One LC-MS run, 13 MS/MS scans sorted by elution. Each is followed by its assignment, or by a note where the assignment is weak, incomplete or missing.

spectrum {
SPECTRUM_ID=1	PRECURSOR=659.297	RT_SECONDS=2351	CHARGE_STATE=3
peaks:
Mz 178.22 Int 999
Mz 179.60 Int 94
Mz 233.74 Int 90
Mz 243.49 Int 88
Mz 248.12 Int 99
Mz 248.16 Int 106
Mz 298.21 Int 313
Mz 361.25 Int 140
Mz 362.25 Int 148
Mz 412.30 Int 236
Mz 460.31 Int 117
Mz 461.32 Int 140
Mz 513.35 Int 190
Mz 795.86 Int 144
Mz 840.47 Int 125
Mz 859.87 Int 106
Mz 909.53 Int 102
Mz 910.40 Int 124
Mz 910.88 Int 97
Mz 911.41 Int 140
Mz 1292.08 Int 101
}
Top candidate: GVTEC(+57.02)YEC(+57.02)HPK(+114.04)PTQR
Conf.: 0.60
Ion assignments: y6 = 840.47, y13++ = 910.40, y12++ = 859.87

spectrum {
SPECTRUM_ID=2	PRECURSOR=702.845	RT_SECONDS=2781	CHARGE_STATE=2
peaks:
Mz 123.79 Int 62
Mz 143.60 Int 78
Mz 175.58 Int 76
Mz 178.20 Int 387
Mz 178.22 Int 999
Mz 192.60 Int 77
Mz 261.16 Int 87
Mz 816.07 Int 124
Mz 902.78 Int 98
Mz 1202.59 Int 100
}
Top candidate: TTYK(+114.04)YEMINK
Conf.: 0.50
Lower-ranked matches: TTYKYEMINK(+114.04), probability 0.05
These differ only in where the modification sits.
Ion assignments for the first candidate: y8 = 1202.59, y2 = 261.16

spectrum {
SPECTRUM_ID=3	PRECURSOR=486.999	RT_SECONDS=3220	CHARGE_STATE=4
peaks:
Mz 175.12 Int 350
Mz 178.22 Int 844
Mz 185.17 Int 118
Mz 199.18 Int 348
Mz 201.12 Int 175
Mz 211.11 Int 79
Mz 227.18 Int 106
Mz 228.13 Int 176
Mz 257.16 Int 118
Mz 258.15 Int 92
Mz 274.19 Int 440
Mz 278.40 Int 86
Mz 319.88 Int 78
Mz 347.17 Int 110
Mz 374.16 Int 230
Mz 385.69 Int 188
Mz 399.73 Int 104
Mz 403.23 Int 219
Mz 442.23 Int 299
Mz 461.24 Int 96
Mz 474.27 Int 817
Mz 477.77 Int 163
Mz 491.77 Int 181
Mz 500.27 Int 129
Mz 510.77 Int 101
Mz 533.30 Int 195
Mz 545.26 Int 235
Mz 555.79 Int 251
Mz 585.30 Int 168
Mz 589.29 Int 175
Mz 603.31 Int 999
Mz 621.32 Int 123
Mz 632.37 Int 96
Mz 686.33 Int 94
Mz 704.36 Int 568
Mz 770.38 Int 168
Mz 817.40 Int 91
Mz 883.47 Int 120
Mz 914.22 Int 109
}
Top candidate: GC(+57.02)RPGK(+114.04)IVQMTEAEVR
Conf.: 0.99
From protein: Serine/threonine-protein phosphatase PP1-beta catalytic subunit (PPP1CB, P62140) | Organism: Homo sapiens | Order not fixed by the main ion series: G1-R3, P4-K6
Ion assignments: y5 = 603.31, y4 = 474.27, y6 = 704.36, y2 = 274.19, y1 = 175.12, b7++ = 442.23, b9++ = 555.79, b3 = 374.16, y3 = 403.23, b6++ = 385.69, b8++ = 491.77, int. VQ = 228.13, y5-H2O = 585.30, b6 = 770.38, b10++ = 621.32, b7 = 883.47, y2-NH3 = 257.16, y7-H2O = 817.40

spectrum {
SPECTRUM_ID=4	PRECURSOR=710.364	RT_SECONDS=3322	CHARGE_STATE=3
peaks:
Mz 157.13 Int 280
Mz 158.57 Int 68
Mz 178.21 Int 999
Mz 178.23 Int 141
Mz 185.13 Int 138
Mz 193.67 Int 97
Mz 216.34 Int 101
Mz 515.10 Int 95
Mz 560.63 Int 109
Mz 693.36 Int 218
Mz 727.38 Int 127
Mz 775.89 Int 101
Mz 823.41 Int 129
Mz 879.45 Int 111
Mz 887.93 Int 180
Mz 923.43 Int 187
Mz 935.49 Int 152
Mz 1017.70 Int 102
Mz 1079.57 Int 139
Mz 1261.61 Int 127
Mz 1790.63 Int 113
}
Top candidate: AIVAGDQNVEYK(+114.04)GTVWHK
Conf.: 0.90
From protein: Four and a half LIM domains protein 1 (FHL1, Q13642) | Organism: Homo sapiens | Order not fixed by the main ion series: A1-I2, G5-V9, E10-K12, G13-K18
Ion assignments: a2 = 157.13, y15++ = 923.43, y14++ = 887.93, b2 = 185.13, y6 = 727.38, y9 = 1261.61

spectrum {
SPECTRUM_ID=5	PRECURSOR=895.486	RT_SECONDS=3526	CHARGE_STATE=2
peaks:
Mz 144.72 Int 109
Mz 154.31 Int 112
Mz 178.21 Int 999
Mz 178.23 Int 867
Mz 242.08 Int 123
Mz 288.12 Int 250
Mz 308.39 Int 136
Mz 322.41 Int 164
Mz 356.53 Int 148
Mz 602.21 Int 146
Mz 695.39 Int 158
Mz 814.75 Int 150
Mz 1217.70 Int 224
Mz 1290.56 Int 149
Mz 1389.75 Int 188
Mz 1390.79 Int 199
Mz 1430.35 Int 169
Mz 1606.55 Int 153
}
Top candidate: TGEITASSNK(+114.04)SLNLLK
Conf.: 0.40
Lower-ranked matches: TGEITASSNKSLNLLK(+114.04), probability 0.20
These differ only in where the modification sits.
Ion assignments for the first candidate: b3 = 288.12, y10 = 1217.70, y12 = 1389.75, y12++ = 695.39

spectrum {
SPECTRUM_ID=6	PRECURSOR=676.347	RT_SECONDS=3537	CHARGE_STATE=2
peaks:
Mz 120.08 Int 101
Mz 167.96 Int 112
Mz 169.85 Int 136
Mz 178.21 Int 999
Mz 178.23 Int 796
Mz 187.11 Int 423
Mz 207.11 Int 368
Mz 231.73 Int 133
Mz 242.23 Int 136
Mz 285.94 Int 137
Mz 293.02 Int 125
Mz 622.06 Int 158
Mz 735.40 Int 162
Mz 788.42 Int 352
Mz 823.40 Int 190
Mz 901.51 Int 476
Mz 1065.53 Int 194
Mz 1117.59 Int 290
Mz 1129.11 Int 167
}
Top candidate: SFSELEEK(+114.04)IR
Conf.: 0.90
From protein: Serine/threonine-protein kinase ULK3 (ULK3, Q6PHR2) | Organism: Homo sapiens | Order not fixed by the main ion series: S1-F2, S3-E4, E6-R10
Ion assignments: y6 = 901.51, a2 = 207.11, y5 = 788.42, y8 = 1117.59, imm F = 120.08

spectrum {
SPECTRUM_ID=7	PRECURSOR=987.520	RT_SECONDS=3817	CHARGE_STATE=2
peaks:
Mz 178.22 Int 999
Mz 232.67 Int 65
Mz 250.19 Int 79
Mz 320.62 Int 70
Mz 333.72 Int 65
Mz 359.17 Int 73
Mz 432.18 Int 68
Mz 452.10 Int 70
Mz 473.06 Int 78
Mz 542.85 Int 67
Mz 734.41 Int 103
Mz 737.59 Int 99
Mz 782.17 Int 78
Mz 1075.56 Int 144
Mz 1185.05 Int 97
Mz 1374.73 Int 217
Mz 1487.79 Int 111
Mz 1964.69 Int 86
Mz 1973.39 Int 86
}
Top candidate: MVQQLGK(+114.04)AEAAALTETAK
Conf.: 0.60
Ion assignments: y13 = 1374.73, y11 = 1075.56, y14 = 1487.79, b3 = 359.17

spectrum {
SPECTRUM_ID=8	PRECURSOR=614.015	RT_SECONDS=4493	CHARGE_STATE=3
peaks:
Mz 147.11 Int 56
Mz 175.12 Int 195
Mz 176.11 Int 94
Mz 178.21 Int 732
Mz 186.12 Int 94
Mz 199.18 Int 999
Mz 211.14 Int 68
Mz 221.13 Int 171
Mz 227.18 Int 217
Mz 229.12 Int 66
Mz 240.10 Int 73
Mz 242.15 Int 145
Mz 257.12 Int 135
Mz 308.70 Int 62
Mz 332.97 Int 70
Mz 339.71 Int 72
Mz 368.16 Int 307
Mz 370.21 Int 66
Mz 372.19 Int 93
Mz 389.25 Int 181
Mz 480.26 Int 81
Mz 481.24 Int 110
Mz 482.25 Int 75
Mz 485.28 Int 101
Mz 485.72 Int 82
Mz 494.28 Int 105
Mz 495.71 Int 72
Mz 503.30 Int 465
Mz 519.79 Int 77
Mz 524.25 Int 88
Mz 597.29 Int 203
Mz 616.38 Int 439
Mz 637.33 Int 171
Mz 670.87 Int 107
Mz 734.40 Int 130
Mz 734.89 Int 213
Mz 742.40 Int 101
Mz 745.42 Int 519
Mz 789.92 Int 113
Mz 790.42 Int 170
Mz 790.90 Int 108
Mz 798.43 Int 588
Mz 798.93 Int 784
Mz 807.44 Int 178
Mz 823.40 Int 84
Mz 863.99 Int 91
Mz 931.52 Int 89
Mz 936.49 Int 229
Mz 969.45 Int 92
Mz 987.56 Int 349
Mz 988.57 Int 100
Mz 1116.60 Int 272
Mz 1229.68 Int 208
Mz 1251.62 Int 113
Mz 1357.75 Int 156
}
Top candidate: LIQQQLEK(+114.04)ELNTLR
Conf.: 0.99
From protein: Signal recognition particle receptor subunit beta (SRPRB, Q9Y5M8) | Organism: Homo sapiens | Order not fixed by the main ion series: T12-L13
Ion assignments: a2 = 199.18, y12-NH3++ = 798.93, y12-H2O++ = 798.43, y6 = 745.42, y4 = 503.30, y5 = 616.38, y7 = 987.56, y8 = 1116.60, b2 = 227.18, y11-NH3++ = 734.89, y9 = 1229.68, y1 = 175.12, y3 = 389.25, y12++ = 807.44, y10 = 1357.75, int. IQ = 242.15, int. QQ = 257.12, y11-H2O++ = 734.40, y7++ = 494.28, y4-H2O = 485.28, y3-H2O++ = 186.12, int. EK(+114.04) = 372.19, int. IQQ = 370.21

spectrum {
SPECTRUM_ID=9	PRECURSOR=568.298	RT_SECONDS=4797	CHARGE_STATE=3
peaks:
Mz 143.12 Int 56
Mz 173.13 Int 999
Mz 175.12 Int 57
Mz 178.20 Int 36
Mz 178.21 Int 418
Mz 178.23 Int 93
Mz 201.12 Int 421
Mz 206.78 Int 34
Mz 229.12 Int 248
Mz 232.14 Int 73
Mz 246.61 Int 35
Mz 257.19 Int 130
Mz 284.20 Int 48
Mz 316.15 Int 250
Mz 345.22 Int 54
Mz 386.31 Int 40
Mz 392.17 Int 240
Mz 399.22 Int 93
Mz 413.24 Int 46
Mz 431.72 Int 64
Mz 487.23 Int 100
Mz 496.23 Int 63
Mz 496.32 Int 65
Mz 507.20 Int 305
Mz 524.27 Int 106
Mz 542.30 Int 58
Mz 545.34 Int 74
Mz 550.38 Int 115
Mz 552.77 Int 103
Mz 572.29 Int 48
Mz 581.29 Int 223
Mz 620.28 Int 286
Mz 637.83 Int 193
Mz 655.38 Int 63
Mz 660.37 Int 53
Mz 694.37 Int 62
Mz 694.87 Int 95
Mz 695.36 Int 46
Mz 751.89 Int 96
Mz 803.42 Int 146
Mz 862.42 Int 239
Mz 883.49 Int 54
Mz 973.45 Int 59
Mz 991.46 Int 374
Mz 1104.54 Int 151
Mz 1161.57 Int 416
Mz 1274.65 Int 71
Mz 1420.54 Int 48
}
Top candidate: SLDLLGLEK(+114.04)LDC(+57.02)GR
Conf.: 0.99
From protein: Tyrosyl-DNA phosphodiesterase 2 (TDP2, O95551) | Organism: Homo sapiens | Order not fixed by the main ion series: S1-L2
Ion assignments: a2 = 173.13, b2 = 201.12, y9 = 1161.57, y7 = 991.46, y4 = 507.20, y5 = 620.28, b3 = 316.15, int. LD = 229.12, y3 = 392.17, y6 = 862.42, y9++ = 581.29, y10++ = 637.83, y8 = 1104.54, y8++ = 552.77, y7-H2O++ = 487.23, y12++ = 751.89, int. DLLG = 399.22, y2 = 232.14, y10 = 1274.65, y6++ = 431.72, y7++ = 496.23, y11++ = 694.37, y7-H2O = 973.45, int. GLEK(+114.04) = 542.30, y1 = 175.12, y9-H2O++ = 572.29, int. LLG = 284.20, int. LGLE = 413.24

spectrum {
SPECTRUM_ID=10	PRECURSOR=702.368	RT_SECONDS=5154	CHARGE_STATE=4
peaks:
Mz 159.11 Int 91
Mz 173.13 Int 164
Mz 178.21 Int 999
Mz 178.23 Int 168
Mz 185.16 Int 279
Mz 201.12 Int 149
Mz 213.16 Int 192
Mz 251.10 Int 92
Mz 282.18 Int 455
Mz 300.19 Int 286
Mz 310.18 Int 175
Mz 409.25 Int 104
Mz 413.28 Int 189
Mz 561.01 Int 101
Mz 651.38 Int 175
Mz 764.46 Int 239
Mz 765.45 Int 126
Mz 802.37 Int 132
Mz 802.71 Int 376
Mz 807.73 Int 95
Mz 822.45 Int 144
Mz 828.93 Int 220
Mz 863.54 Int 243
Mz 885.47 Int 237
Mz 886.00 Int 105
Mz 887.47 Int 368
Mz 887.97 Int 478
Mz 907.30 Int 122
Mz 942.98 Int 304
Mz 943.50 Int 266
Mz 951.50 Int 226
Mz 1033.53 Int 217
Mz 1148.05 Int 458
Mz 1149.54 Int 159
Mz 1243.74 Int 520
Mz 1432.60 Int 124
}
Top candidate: LSVLVDDYQMDFHPSPVVLK(+114.04)VYK
Conf.: 0.99
From protein: Mitofusin-2 (MFN2, O95140) | Organism: Homo sapiens | Order not fixed by the main ion series: L1-S2, D6-Y8, M10-H13, P14-V17, Y22-K23
Ion assignments: y10 = 1243.74, y14++ iso1 = 887.97, y18++ = 1148.05, b3-H2O = 282.18, y14++ = 887.47, y15-NH3++ = 942.98, b3 = 300.19, int. VL-CO = 185.16, y6 = 863.54, y5 = 764.46, y15++ = 951.50, b9 = 1033.53, int. VL = 213.16, b4 = 413.28, y4 = 651.38, y2 = 310.18, a2 = 173.13, b2 = 201.12, y3 = 409.25

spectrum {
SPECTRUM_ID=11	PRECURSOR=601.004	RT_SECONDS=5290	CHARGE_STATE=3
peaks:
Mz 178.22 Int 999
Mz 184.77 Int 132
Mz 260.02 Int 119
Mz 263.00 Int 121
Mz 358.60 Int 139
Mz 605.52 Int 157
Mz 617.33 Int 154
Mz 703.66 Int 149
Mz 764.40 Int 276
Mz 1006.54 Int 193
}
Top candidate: EPLIATAVK(+114.04)FLQNSR
Conf.: 0.60
Ion assignments: y6 = 764.40, y7 = 1006.54, y5 = 617.33

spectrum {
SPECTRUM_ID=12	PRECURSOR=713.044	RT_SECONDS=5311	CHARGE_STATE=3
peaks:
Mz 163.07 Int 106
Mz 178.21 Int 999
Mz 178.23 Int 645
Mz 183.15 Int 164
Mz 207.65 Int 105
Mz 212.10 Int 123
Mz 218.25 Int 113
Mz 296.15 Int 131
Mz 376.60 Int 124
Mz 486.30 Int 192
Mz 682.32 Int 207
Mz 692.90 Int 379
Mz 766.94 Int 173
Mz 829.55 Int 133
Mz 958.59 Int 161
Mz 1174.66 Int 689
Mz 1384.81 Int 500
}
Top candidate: EGAFSNFPISEETIK(+114.04)LLK
Conf.: 0.55
Lower-ranked matches: EGAFSNFPISEETIKLLK(+114.04), probability 0.05
These differ only in where the modification sits.
Ion assignments for the first candidate: y9 = 1174.66, y11 = 1384.81, y11++ = 692.90, y7 = 958.59, y6 = 829.55

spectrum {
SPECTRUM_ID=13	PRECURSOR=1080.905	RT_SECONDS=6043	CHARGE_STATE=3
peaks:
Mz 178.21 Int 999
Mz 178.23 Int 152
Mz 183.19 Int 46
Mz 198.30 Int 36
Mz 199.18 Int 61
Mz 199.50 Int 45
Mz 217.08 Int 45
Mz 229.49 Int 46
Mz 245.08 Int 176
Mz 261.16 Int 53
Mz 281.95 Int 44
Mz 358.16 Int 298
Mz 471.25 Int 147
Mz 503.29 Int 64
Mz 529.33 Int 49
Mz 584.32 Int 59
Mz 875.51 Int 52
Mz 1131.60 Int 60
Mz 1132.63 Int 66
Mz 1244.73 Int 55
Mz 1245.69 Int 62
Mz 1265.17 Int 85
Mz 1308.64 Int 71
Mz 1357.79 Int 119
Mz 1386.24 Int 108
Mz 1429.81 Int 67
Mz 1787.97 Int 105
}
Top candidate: DELILEGNDIELVSNSAALIQQATTVK(+114.04)NK
Conf.: 0.90
From protein: Large ribosomal subunit protein uL6 (RPL9, P32969) | Organism: Homo sapiens | Order not fixed by the main ion series: D1-E2, E6-V13, S14-A18, A23-V26, N28-K29
Ion assignments: b3 = 358.16, b2 = 245.08, b4 = 471.25, y11 = 1357.79, y16 = 1787.97, y3 = 503.29, y9 = 1131.60, b5 = 584.32, y2 = 261.16, y7 = 875.51, a2 = 217.08

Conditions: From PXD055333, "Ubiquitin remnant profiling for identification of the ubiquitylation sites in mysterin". Species: Homo sapiens. Conditions of this sample: strain: HEK293T; material: cells; genotype: mysterin RZ finger mutant (H4509A) overexpression; extract: K-ε-GG ubiquitin remnant peptide enrichment. The peptides come from proteins digested with trypsin. Acquisition: HCD on Orbitrap Fusion Lumos.